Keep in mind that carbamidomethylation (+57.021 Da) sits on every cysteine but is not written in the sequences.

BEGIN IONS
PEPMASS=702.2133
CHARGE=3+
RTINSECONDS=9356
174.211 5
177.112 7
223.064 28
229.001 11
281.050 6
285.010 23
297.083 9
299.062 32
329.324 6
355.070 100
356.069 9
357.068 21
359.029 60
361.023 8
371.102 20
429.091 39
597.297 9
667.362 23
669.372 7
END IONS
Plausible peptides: unidentified
Precursor neutral mass: 2103.618 Da

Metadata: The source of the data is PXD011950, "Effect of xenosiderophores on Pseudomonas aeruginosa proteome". Source organism: Pseudomonas aeruginosa PAO1. The sample: strain: PAO1; material: cell lysate; medium: iron-starvation medium. The digestion used trypsin. Instrument of acquisition: Q Exactive.